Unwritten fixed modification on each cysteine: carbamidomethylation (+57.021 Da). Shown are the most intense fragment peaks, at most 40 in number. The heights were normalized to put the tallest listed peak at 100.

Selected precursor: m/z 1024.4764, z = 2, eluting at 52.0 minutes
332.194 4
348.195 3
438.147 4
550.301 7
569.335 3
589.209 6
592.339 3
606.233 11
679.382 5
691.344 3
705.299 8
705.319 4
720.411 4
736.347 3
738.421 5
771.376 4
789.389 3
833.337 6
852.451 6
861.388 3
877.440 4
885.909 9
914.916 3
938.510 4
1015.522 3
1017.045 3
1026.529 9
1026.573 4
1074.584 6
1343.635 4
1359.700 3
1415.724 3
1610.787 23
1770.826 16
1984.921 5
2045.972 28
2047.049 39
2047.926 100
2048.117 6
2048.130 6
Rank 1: YNCPAVEM[Oxidation]EAFGLFANAK, probability 0.90
Molecular formula: C91H134N22O28S2 | Theoretical neutral mass: 2046.9179 Da | Precursor mass error: +9.9 ppm | Share of listed intensity explained: 54% | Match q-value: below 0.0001 | Organism: Chryseobacterium nematophagum | Stretches of unproven order: Y1-N2, P4-A5, E7-E9, A10-F11, G12-L13, F14-A15, N16-K18
Explained peaks:
332.194 4 y3+
348.195 3 unassigned
438.147 4 b3+
550.301 7 y5+
569.335 3 unassigned
589.209 6 b5-NH3+
592.339 3 unassigned
606.233 11 b5+
679.382 5 unassigned
691.344 3 unassigned
705.299 8 b6+
705.319 4 unassigned
720.411 4 y7+
736.347 3 unassigned
738.421 5 unassigned
771.376 4 unassigned
789.389 3 unassigned
833.337 6 unassigned
852.451 6 unassigned
861.388 3 unassigned
877.440 4 unassigned
885.909 9 y16++
914.916 3 unassigned
938.510 4 y9+
1015.522 3 unassigned
1017.045 3 unassigned
1026.529 9 unassigned
1026.573 4 unassigned
1074.584 6 unassigned
1343.635 4 y12+
1359.700 3 unassigned
1415.724 3 unassigned
1610.787 23 y15+
1770.826 16 y16+
1984.921 5 unassigned
2045.972 28 unassigned
2047.049 39 unassigned
2047.926 100 parent+
2048.117 6 unassigned
2048.130 6 unassigned

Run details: Source organism: Chryseobacterium nematophagum. The study asks how Rhs toxin complexes (RtnA, RtnB, RtnC) of Chryseobacterium nematophagum are secreted and whether secretion depends on the type IX secretion system. Culture supernatant proteins (secretomes) from wild type and a T9SS mutant were compared by label-free proteomics, three replicates each. Sample conditions: material: culture supernatant (secreted proteins); time: overnight culture; extract: TCA precipitation. Proteolysis was carried out with trypsin. Acquisition was done on timsTOF HT.